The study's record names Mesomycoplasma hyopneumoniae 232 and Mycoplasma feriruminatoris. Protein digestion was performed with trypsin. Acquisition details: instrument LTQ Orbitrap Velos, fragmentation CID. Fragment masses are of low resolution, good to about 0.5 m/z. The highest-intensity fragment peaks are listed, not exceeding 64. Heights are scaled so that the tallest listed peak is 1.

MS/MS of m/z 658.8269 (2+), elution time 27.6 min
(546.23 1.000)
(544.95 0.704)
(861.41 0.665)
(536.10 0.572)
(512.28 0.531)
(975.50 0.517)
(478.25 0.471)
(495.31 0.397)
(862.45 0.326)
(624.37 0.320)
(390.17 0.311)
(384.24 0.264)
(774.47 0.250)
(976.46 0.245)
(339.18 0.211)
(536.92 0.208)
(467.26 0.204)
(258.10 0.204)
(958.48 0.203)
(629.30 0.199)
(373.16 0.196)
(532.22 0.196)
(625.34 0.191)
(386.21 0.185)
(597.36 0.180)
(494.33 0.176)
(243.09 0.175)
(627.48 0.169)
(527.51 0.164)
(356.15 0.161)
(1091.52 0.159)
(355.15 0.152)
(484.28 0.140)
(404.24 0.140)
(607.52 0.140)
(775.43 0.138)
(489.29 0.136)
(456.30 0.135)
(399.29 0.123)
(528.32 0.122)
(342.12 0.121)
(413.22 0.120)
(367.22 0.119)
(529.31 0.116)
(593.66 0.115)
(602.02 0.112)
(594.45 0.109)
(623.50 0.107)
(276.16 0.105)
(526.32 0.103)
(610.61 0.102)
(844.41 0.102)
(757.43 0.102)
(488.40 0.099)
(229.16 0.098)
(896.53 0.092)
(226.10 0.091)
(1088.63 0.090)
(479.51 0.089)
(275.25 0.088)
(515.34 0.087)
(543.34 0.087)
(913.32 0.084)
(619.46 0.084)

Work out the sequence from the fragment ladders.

Precursor m/z = 658.8269, charge = 2+, neutral mass = 1315.639 Da.

Stepping through the y ions from the C-terminus, beginning from water plus a proton (19.018):
y2 275.25: +256.23 = tentatively K/Q + K/Q
y3 404.24: +128.99 = E
y4 532.22: +127.98 = K/Q
y6 774.47: +242.25 = a gap (could be E + L/I, or K/Q + N, in either order)
y7 861.41: +86.94 = S
y8 975.50: +114.09 = N
y9 1088.63: +113.13 = L/I
Last y ion to MH+: 228.02 = a gap (could be D + L/I, or E + V, or M + P, or N + N, in either order)

Stepping through the b ions from the N-terminus, beginning from a proton (1.007):
b2 229.16: +228.15 = a gap (could be D + L/I, or E + V, or M + P, or N + N, in either order)
b3 342.12: +112.96 = L/I
b4 456.30: +114.18 = N
b5 543.34: +87.04 = S
b ion 913.32: +369.98 = residues left unassigned
Remainder from the last b ion to MH+ minus water: 385.32 = residues left unassigned

Result: {228.15}LNS{242.25}(K/Q)E{256.23}, incomplete where a mass is shown. Any L could be I.

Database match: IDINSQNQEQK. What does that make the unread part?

Gap 228.15 -> ID (228.111)
Gap 242.25 -> QN (242.102)
Gap 256.23 -> QK (256.154)
The whole peptide comes to 1315.637 Da, against 1315.639 measured.

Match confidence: 99%
Fragment ions:
b(2)+	229.16
y(2)+	275.25
b(3)+	342.12
y(3)-H2O+	386.21
y(3)+	404.24
b(4)+	456.30
y(8)++	488.40
y(4)-NH3+ or a(5)+	515.34
b(5)-NH3+	526.32
y(4)+	532.22
b(5)+	543.34
y(9)++	544.95
y(5)-NH3+	629.30
y(6)-NH3+ or a(7)+	757.43
y(6)+	774.47
y(6)+ iso1	775.43
y(7)-NH3+	844.41
y(7)+	861.41
y(7)+ iso1	862.45
b(8)-NH3+	896.53
b(8)+	913.32
y(8)-NH3+	958.48
y(8)+	975.50
y(8)+ iso1	976.46
y(9)+	1088.63